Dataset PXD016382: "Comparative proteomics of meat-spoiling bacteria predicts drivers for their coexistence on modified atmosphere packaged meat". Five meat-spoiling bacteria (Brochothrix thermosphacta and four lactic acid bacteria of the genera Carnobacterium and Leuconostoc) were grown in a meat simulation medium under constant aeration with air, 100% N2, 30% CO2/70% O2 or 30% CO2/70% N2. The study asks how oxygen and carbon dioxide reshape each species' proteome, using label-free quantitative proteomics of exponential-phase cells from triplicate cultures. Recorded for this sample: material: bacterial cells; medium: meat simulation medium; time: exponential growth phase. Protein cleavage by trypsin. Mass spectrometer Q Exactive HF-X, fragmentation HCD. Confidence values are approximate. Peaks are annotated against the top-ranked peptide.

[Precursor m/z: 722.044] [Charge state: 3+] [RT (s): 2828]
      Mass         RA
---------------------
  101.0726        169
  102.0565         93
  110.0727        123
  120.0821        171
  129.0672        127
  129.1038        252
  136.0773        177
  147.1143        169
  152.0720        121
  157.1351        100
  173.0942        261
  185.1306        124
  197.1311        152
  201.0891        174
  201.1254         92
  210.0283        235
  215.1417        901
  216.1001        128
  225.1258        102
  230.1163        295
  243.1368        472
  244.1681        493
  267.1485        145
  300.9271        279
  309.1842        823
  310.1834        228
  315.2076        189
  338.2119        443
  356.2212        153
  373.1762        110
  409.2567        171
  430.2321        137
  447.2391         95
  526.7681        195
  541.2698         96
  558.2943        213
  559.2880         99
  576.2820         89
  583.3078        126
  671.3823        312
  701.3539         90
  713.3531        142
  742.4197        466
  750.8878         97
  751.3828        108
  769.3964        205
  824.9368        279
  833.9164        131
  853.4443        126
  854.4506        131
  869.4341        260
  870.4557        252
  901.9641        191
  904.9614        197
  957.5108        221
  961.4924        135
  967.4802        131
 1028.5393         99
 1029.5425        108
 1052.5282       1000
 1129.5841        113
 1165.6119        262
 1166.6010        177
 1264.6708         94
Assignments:
a(1)	102.0565
immonium H	110.0727
y(1)-H2O	129.1038
immonium Y	136.0773
y(1)	147.1143
a(2)	215.1417
b(2)-H2O	225.1258
b(2)	243.1368
y(2)	310.1834
b(3)-H2O	338.2119
b(3)	356.2212
internal GSEV	373.1762
y(3)	447.2391
y(8)(2+)	526.7681
y(4)	576.2820
y(9)(2+)	583.3078
y(13)(2+)	769.3964
y(14)(2+)	833.9164
y(15)(2+)	869.4341
y(16)(2+)	904.9614
y(17)(2+)	961.4924
y(8)	1052.5282
y(9)	1165.6119
y(10)	1264.6708
Possible sequences: {"EILAAEGSEVLPEIHEHYK": "almost certain"}
Modified residues: none
Elemental formula: C97H150N24O32
Share of listed intensity explained: 43%
Bonds covered: 12 of 18
Observed mass: 2163.110 Da
Order not shown by the fragments: E1-I2, G7-E9, P12-H15
Looks chimeric with: AGTMTTVHAYTASQALQDAPK [z=3] - b(2) 129.0672, b(3) 230.1163, y(2) 244.1681, y(3) 315.2076, y(4) 430.2321, y(5) 558.2943, y(6) 671.3823, y(7) 742.4197, y(9) 957.5108